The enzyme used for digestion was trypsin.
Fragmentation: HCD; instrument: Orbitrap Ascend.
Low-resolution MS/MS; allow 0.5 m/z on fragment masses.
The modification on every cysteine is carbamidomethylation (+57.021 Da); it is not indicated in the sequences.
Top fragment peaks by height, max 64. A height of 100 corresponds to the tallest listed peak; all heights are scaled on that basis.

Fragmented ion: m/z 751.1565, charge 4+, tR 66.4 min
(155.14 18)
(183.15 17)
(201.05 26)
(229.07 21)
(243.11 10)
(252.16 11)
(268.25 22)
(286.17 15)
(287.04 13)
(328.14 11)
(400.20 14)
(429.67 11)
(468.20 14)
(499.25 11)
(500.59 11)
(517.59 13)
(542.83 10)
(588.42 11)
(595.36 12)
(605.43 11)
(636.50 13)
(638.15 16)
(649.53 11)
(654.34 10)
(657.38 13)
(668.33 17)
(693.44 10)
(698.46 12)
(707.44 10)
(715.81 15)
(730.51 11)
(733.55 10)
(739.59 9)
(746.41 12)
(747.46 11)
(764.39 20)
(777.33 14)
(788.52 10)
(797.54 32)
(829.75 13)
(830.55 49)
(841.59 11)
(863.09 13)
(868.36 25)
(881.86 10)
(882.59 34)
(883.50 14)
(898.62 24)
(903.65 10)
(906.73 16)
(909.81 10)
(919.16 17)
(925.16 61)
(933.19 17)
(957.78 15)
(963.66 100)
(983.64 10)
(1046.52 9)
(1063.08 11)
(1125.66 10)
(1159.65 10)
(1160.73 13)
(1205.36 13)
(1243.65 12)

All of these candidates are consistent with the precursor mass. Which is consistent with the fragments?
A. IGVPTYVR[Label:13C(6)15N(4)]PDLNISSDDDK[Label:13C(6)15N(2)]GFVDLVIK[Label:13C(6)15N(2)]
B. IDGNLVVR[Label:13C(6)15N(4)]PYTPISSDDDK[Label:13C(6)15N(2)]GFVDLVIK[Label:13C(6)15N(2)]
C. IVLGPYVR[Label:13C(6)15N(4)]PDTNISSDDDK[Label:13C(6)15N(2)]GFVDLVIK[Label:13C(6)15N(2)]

(B)
Per candidate, the matched b and y ions number 12 for A, 22 for B and 11 for C.

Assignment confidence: very high, 99%
Identified fragments: 155.14 [y1], 229.07 [b2], 268.25 [y2], 286.17 [b3], 400.20 [b4], 595.36 [y5], 668.33 [b12^2], 693.44 [b7-H2O], 777.33 [y14^2], 797.54 [y21^3], 830.55 [y22^3], 841.59 [y7], 882.59 [y16^2], 898.62 [y8], 925.16 [y25^3], 933.19 [y17^2], 963.66 [y26^3], 1063.08 [y19^2]